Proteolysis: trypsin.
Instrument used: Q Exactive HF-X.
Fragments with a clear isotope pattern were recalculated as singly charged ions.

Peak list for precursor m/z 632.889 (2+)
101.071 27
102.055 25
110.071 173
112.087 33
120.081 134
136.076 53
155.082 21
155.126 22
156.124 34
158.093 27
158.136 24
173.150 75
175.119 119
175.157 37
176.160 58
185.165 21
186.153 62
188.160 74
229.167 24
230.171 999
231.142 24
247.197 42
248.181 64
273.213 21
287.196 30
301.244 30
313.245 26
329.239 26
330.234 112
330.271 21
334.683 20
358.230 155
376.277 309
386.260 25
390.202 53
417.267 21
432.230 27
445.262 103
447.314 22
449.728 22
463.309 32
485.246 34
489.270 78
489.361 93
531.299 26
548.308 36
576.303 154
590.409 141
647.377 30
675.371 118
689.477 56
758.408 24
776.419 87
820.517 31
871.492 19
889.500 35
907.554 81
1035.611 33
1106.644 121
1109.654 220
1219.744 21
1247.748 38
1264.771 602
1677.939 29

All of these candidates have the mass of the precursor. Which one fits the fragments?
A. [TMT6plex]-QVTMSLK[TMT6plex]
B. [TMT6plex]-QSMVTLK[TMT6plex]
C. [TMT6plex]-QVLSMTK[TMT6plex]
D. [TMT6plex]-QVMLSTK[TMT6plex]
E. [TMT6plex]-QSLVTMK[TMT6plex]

Which one? B, [TMT6plex]-QSMVTLK[TMT6plex]. Matched b and y ions: 6 for A, 12 for B, 4 for C, 4 for D and 6 for E.

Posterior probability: 0.99
Fragment matches:
230.171: whole tag
1264.771: parent
376.277: y1
358.230: b1
576.303: b3
590.409: y3
675.371: b4
330.234: a1
445.262: b2
489.361: y2
776.419: b5
907.554: y6
689.477: y4
548.308: a3
889.500: b6
820.517: y5
647.377: a4
101.071: imm(Q)
758.408: b5-H2O
417.267: a2
871.492: b6-H2O